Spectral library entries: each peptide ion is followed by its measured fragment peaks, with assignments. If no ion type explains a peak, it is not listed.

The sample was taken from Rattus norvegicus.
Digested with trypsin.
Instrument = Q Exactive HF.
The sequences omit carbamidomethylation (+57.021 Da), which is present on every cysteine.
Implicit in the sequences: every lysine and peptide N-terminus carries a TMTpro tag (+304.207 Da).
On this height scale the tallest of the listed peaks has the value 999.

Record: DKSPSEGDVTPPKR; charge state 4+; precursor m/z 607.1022
175.119/194 [y1+]
305.215/130 [cleaved tag]
420.241/223 [b1+]
687.449/83 [y3-NH3+]
784.502/349 [y4-NH3+]
801.527/569 [y4+]
852.543/84 [b2+]
902.575/163 [y5+]
939.576/208 [b3+]
1001.643/894 [y6+]
1173.692/259 [y8+]
1252.702/122 [b6+]
1424.752/999 [b8+]
1486.819/525 [y11+]
1523.819/188 [b9+]
1573.852/224 [y12+]
1624.868/228 [b10+]
2006.153/231 [y13+]
Probability correct: 99%

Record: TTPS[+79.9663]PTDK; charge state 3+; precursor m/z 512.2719
305.214/215 [cleaved tag]
382.726/45 [y4++]
406.262/488 [b1+]
451.319/746 [y1+]
479.314/126 [a2+]
489.298/258 [b2-H2O+]
507.309/999 [b2+]
566.346/709 [y2+]
649.381/62 [y3-H2O+]
667.393/626 [y3+]
673.383/177 [b4-H3PO4+]
764.446/58 [y4+]
Probability correct: 98%

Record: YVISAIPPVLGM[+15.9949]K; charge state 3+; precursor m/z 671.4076
167.118/27 [int(PP-CO)]
169.134/84 [int(PV-CO)]
195.113/49 [int(PP)]
197.129/79 [int(PV)]
294.182/203 [int(PPV)]
305.215/71 [cleaved tag]
407.266/134 [int(IPPV)]
440.283/54 [a1+]
451.320/220 [y1+]
468.278/252 [b1+]
534.357/68 [y2-CH4SO+]
539.352/38 [a2+]
567.347/445 [b2+]
591.379/297 [y3-CH4SO+]
598.355/64 [y2+]
655.377/290 [y3+]
680.431/324 [b3+]
704.463/214 [y4-CH4SO+]
749.452/449 [b4-H2O+]
767.462/656 [b4+]
803.532/53 [y5-CH4SO+]
810.505/99 [a5+]
820.489/442 [b5-H2O+]
838.501/999 [b5+]
867.530/37 [y5+]
900.584/209 [y6-CH4SO+]
923.589/77 [a6+]
951.584/436 [b6+]
964.582/224 [y6+]
997.637/885 [y7-CH4SO+]
1061.635/903 [y7+]
Probability correct: 99%